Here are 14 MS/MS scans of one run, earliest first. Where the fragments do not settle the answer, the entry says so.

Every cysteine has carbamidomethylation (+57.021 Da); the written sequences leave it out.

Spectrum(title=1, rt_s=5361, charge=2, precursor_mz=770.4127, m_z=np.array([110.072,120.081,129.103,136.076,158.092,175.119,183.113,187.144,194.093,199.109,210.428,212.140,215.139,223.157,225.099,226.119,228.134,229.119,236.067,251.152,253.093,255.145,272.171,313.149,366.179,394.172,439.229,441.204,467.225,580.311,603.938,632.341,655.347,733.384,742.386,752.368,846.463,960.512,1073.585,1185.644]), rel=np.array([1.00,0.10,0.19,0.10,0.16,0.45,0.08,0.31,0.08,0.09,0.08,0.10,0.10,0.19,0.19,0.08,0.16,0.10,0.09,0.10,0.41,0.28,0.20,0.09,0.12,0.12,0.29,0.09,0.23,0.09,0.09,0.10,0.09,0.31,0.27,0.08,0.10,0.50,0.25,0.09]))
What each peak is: 175.119 y1 +R, 272.171 y2 +P, 632.341 y6, 733.384 y7 +T, 846.463 y8 +L, 960.512 y9 +N, 1073.585 y10 +I, 215.139 b2 +TL, 467.225 b4 +DH, 580.311 b5 +I, 158.092 y1-NH3, 255.145 y2-NH3, 187.144 a2, 439.229 a4, 223.157 int. HI-CO, 225.099 int. DH-CO, 228.134 int. IN, 229.119 int. LD, 251.152 int. HI, 253.093 int. DH, 366.179 int. LDH, 110.072 immonium H
What it could be:
  TLDHINLTSSVSPR [high]
Modifications: none | Share of listed intensity explained: 75%

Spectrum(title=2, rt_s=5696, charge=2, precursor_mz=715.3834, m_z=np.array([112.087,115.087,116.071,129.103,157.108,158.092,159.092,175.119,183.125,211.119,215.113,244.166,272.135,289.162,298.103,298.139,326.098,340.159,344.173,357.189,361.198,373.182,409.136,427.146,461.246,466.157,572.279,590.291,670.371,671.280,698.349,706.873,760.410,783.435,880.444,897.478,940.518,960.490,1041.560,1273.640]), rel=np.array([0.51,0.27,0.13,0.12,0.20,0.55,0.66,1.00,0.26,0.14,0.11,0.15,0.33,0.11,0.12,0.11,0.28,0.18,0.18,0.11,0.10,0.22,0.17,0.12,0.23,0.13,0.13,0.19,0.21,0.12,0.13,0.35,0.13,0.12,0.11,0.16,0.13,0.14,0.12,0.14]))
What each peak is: 175.119 y1 +R, 361.198 y2 +W, 760.410 y6, 960.490 y8 +AE, 357.189 b3 +RAE, 783.435 b7, 897.478 b8 +N, 157.108 y1-H2O, 158.092 y1-NH3, 344.173 y2-NH3, 211.119 b2-NH3, 340.159 b3-NH3, 880.444 b8-NH3, 706.873 p-NH3²⁺, 112.087 immonium R-NH3, 159.092 immonium W
What it could be:
  RAEIAELNATWR [high]
Modifications: none | Share of listed intensity explained: 53%

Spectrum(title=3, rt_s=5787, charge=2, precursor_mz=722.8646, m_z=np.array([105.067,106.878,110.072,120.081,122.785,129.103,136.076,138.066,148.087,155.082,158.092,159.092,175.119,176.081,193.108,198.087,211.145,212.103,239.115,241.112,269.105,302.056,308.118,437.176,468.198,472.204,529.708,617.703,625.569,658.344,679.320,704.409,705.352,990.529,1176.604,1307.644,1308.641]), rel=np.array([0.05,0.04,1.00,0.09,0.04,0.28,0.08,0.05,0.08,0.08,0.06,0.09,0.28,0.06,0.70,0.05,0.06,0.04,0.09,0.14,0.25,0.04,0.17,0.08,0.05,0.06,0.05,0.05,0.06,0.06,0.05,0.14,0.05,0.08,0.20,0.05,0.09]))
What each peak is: 175.119 y1 +R, 704.409 y6, 990.529 y9 +TAN, 1176.604 y10 +W, 1307.644 y11 +M, 269.105 b2 +HM, 158.092 y1-NH3, 437.176 b3-H2O, 241.112 a2, 155.082 int. PG, 212.103 int. NP, 110.072 immonium H, 136.076 immonium Y, 159.092 immonium W
What it could be:
  HMWTANPGYIVR [fairly high]
Modifications: none | Share of listed intensity explained: 53%

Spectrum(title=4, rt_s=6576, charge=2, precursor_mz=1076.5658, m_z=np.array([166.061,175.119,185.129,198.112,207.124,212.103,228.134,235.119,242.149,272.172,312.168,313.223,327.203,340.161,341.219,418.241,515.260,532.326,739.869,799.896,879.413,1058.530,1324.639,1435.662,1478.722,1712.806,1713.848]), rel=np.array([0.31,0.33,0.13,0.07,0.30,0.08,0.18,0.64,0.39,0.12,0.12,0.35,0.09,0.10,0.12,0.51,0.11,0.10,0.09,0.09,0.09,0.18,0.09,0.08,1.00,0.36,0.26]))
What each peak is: 175.119 y1 +R, 418.241 y4 +GSV, 879.413 y9, 1324.639 y14, 1478.722 y16 +PG, 739.869 y16²⁺, 185.129 b2 +LA, 242.149 b3 +G, 341.219 b4 +V, 515.260 y5-H2O, 313.223 a4, 207.124 int. PH-CO, 212.103 int. PGG, 228.134 int. AGV, 235.119 int. PH, 327.203 int. AGVV, 340.161 int. PGGGA
What it could be:
  LAGVVPHPGGGAFLTTGSDGSVR [fairly high]
Modifications: none | Share of listed intensity explained: 73%

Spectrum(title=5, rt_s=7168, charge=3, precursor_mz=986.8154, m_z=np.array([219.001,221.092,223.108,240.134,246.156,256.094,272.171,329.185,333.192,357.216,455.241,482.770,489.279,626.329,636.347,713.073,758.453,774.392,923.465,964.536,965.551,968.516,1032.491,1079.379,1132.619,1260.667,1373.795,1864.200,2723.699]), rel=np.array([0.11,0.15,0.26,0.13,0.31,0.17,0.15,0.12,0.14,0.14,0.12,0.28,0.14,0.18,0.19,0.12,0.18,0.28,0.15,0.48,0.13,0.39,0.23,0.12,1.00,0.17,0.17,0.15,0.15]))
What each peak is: 489.279 y5, 626.329 y6 +H, 964.536 y9 +PLQ, 482.770 y9²⁺, 1132.619 y11 +PA, 1260.667 y12 +Q, 256.094 b3-H2O, 357.216 int. GSLV
What it could be:
  GESYGYEEAQDGSLVLQPAPLQHTGVGR [low]

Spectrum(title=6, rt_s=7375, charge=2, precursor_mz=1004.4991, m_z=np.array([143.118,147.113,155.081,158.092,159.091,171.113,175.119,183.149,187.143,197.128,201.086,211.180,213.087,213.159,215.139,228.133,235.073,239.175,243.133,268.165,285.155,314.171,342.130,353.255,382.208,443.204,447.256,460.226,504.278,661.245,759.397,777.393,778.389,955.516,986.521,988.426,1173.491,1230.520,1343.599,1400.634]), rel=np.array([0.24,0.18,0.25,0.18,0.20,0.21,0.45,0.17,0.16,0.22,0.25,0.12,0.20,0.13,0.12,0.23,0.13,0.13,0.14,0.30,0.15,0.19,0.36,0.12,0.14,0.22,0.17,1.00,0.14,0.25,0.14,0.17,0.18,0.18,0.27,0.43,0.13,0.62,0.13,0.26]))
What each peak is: 175.119 y1 +R, 460.226 y6, 988.426 y14, 1173.491 y16 +GQ, 1230.520 y17 +G, 1343.599 y18 +L, 1400.634 y19 +G, 171.113 b2 +GL, 228.133 b3 +G, 158.092 y1-NH3, 443.204 y6-NH3, 143.118 a2, 155.081 int. GP, 268.165 int. LGP, 285.155 int. GLGG
What it could be:
  GLGLGPLGLGGQGGGGGAGDGGGGGR [fairly high]
Modifications: none | Share of listed intensity explained: 52%

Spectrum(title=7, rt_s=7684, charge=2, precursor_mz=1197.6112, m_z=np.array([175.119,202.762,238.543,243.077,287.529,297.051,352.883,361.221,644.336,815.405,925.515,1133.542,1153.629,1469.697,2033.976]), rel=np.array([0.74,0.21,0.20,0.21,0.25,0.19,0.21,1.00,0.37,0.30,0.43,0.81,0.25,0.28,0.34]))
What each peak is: 175.119 y1 +R, 361.221 y3 +SV, 644.336 y6 +PAD, 925.515 y9 +PLA, 1153.629 y11 +VE, 1469.697 b13, 2033.976 b19
What it could be:
  GPAEFELPERDVEPLAPADSVR [low]

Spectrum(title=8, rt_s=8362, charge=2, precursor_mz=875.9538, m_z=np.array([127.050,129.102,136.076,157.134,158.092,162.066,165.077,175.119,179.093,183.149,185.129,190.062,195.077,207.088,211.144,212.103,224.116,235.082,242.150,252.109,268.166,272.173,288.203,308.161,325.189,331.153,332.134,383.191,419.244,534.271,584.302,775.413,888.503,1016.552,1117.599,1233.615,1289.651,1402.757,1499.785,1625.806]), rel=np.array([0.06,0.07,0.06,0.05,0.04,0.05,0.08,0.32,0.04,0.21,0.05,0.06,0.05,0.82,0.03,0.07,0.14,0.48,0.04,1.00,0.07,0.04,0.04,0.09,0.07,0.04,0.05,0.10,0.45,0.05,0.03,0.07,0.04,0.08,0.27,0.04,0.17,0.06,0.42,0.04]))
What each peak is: 175.119 y1 +R, 288.203 y2 +L, 419.244 y3 +M, 534.271 y4 +D, 775.413 y7 +AVA, 888.503 y8 +L, 1016.552 y10 +GA, 1117.599 y11 +T, 1289.651 y13 +GD, 1499.785 y15 +PI, 252.109 b2 +HN, 158.092 y1-NH3, 235.082 b2-NH3, 331.153 b3-H2O, 332.134 b3-NH3, 224.116 a2, 157.134 int. AL-CO, 183.149 int. PI-CO, 185.129 int. AL, 211.144 int. PI, 212.103 int. NP, 242.150 int. GAL, 268.166 int. PIG, 325.189 int. NPI, 383.191 int. PIGD
What it could be:
  HNPIGDTGALAVADMLR [high]
Modifications: none | Share of listed intensity explained: 73%

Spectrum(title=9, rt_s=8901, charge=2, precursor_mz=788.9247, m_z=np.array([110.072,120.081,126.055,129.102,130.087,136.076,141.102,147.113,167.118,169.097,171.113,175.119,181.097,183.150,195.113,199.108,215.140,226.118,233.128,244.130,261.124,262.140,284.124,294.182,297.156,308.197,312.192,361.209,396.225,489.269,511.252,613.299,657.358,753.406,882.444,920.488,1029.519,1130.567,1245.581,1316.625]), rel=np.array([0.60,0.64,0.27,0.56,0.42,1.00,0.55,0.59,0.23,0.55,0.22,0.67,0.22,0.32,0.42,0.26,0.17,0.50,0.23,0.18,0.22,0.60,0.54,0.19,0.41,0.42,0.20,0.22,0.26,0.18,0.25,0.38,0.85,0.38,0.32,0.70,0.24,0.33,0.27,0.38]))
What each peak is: 147.113 y1 +K, 262.140 y2 +D, 361.209 y3 +V, 489.269 y5 +GA, 657.358 y7 +PA, 195.113 b2 +PP, 308.197 b3 +L, 920.488 b8, 129.102 y1-H2O, 130.087 y1-NH3, 244.130 y2-H2O, 167.118 a2, 226.118 int. PAG, 284.124 int. DPA, 294.182 int. LPT-H2O, 297.156 int. PAGA, 312.192 int. LPT, 396.225 int. PAGAV, 511.252 int. PAGAVD, 613.299 int. PTLWD
What it could be:
  PPLPTLWDPAGAVDK [high]
Modifications: none | Share of listed intensity explained: 51%

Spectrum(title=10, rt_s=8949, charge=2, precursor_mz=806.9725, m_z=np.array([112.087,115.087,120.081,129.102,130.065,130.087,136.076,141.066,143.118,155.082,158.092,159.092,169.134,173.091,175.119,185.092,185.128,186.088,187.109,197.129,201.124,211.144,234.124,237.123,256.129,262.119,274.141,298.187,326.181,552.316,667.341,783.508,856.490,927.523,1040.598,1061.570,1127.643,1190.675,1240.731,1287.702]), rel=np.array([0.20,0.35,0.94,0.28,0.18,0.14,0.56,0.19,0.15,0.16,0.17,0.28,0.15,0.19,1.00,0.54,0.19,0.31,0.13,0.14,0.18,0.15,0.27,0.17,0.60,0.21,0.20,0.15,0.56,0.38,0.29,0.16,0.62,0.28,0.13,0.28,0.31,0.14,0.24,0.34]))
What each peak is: 175.119 y1 +R, 856.490 y8, 927.523 y9 +A, 1040.598 y10 +L, 1127.643 y11 +S, 1240.731 y12 +L, 274.141 b3 +TTA, 158.092 y1-NH3, 185.092 b2-H2O, 256.129 b3-H2O, 112.087 immonium R-NH3
What it could be:
  TTAVLSLAPSAELLAR [fairly high]
Modifications: none | Share of listed intensity explained: 36%

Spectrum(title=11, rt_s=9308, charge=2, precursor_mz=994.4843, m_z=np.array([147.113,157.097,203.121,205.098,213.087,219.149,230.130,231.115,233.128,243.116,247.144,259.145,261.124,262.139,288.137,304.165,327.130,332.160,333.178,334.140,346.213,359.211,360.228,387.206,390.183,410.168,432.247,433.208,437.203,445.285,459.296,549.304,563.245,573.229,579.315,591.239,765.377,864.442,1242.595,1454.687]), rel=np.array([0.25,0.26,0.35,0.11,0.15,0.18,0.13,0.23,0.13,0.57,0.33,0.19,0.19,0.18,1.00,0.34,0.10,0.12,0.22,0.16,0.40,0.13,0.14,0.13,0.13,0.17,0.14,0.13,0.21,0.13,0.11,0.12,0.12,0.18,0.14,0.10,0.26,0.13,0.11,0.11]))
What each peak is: 147.113 y1 +K, 262.139 y2 +D, 333.178 y3 +A, 432.247 y4 +V, 579.315 y5 +F, 765.377 y7 +GE, 864.442 y8 +V, 1242.595 y12, 1454.687 y14 +PD, 157.097 b2 +GV, 288.137 b3 +M, 387.206 b4 +V, 359.211 a4, 327.130 int. PDGG, 334.140 int. GEF, 433.208 int. VGEF, 591.239 int. PDGGTY
What it could be:
  GVMVFPDGGTYVGEFVADK [high]
Modifications: none | Share of listed intensity explained: 43%

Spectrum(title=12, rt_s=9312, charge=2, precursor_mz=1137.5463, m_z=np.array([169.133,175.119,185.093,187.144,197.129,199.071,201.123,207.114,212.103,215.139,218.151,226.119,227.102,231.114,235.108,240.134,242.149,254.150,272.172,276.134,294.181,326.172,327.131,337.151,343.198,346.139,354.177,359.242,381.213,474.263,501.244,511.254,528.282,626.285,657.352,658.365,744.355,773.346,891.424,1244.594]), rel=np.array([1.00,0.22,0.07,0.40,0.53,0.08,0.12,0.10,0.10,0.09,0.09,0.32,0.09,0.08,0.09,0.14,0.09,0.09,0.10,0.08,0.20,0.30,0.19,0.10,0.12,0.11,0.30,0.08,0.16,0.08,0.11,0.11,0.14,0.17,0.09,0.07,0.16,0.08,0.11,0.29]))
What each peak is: 294.181 y2 +FK, 381.213 y3 +S, 528.282 y4 +F, 744.355 y6 +SE, 891.424 y7 +F, 1244.594 y10 +PQQ, 511.254 y4-NH3, 240.134 b3-H2O
What it could be:
  GTVPVEGGADFPQQFSEFSFK [fairly high]
Modifications: none | Share of listed intensity explained: 19%

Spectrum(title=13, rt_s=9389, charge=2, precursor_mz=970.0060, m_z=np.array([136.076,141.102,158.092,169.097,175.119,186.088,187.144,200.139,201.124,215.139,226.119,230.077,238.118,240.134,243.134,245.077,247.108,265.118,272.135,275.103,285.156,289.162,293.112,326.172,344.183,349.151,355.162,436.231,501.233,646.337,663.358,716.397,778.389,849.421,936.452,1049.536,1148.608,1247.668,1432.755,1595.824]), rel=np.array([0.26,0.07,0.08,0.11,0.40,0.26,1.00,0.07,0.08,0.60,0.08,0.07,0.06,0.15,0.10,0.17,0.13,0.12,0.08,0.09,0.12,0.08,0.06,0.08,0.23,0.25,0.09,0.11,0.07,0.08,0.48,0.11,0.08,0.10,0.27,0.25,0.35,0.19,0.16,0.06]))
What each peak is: 175.119 y1 +R, 289.162 y2 +N, 436.231 y3 +F, 663.358 y5 +NI, 778.389 y6 +D, 849.421 y7 +A, 936.452 y8 +S, 1049.536 y9 +L, 1148.608 y10 +V, 1247.668 y11 +V, 1432.755 y13 +GQ, 1595.824 y14 +Y, 215.139 b2 +TL, 344.183 b3 +E, 158.092 y1-NH3, 272.135 y2-NH3, 646.337 y5-NH3, 326.172 b3-H2O, 187.144 a2, 186.088 int. GQ, 201.124 int. LS, 230.077 int. DN, 243.134 int. LE, 265.118 int. EY-CO, 275.103 int. EY-H2O, 285.156 int. GQV, 293.112 int. EY, 349.151 int. YGQ, 136.076 immonium Y
What it could be:
  TLEYGQVVLSADNIFNR [high]
Modifications: none | Share of listed intensity explained: 85%

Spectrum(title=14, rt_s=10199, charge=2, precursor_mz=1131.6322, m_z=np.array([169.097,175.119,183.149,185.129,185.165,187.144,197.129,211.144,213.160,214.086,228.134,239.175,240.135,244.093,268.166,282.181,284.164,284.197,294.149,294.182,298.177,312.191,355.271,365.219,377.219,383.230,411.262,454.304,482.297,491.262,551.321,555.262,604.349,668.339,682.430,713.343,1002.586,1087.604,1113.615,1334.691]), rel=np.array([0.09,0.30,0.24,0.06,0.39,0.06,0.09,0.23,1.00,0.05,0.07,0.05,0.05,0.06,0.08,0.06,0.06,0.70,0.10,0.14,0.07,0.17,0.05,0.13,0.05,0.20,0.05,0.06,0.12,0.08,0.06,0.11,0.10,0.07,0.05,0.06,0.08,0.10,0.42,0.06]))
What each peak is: 294.149 y2 +M[+15.9949]K, 555.262 y4 +NF, 668.339 y5 +L, 213.160 b2 +VL, 284.197 b3 +A, 377.219 y3-CH4SO, 491.262 y4-CH4SO, 604.349 y5-CH4SO, 1334.691 y12-CH4SO, 185.165 a2, 268.166 int. AVP, 294.182 int. PLT-H2O, 312.191 int. PLT, 383.230 int. PLTA, 411.262 int. VPLT, 482.297 int. PLTAV
What it could be:
  VLAVPLTAVSVQDTTVLNFM[+15.9949]K [fairly high]
Modifications: oxidation on M20 | Share of listed intensity explained: 57%

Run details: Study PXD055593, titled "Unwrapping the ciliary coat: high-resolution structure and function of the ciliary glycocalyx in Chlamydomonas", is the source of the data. Species of origin: Chlamydomonas reinhardtii. The study characterises the ciliary glycocalyx of Chlamydomonas reinhardtii, whose main component is the mucin-like glycoprotein FMG1B, using cryo-EM, cryo-ET and proteomics, and compares wild type with fmg1b and fmg1a-fmg1b mutants. The runs deposited here are in-source CID LC-MS/MS analyses of isolated cilia from the wild-type strain, used to identify N-glycosites of FMG1B. Recorded for this sample: strain: M32; genotype: wild type; material: isolated cilia. The enzyme used for digestion was trypsin. Instrument: Q Exactive HF; fragmentation: HCD.